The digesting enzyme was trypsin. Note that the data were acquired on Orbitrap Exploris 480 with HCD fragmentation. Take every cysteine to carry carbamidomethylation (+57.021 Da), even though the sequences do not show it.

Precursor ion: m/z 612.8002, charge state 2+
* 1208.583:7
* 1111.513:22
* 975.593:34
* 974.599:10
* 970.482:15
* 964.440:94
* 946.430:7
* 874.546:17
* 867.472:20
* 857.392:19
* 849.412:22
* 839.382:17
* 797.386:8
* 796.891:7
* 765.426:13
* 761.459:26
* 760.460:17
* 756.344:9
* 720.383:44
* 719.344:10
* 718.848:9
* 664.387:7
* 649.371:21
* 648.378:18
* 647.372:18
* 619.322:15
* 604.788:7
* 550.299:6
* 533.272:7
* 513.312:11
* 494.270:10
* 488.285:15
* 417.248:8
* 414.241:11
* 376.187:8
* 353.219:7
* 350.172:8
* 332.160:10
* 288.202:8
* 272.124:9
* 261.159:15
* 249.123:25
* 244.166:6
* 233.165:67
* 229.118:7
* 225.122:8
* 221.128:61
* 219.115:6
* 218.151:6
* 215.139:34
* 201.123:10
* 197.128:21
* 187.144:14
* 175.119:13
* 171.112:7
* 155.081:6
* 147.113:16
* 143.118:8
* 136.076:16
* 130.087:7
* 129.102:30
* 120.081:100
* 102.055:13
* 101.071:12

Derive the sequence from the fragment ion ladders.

With m/z 612.8002 and charge 2+, the precursor has a neutral mass of 1223.586 Da.

y ladder, read from the C-terminal end, beginning with water plus a proton (19.018):
y1 175.119: +156.101 = R
y2 288.202: +113.083 = L/I
y3 417.248: +129.046 = E
y4 488.285: +71.037 = A
y5 619.322: +131.037 = M
y7 849.412: +230.090 = a gap that could be E + T, or M + V
y8 964.440: +115.028 = D
y9 1111.513: +147.073 = F
Gap between the last y ion and the whole peptide (MH+): 113.08 = L/I

b ladder, read from the N-terminal end, beginning with a proton (1.007):
b2 261.159: +260.152 = a gap that could be F + L/I
b3 376.187: +115.028 = D

Sequence with mass gaps: LFD[230.090 Da]MAELR. L stands for leucine or isoleucine, which have the same mass.

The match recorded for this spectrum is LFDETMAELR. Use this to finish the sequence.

230.090: ET, 230.090 by calculation
Whole peptide: calculated 1223.586 Da, measured 1223.586.

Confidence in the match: near certain
Ion assignments: 175.119 y1, 288.202 y2, 417.248 y3, 488.285 y4, 619.322 y5, 849.412 y7, 964.440 y8, 1111.513 y9, 261.159 b2, 376.187 b3, 946.430 y8-H2O, 233.165 a2, 102.055 E immonium, 120.081 F immonium
Another precursor seems to contribute: ANMRDPATLFAVQQFK (3+), giving 147.113 y1, 550.299 y4, 649.371 y5, 756.344 b7, 857.392 b8, 867.472 y7, 970.482 b9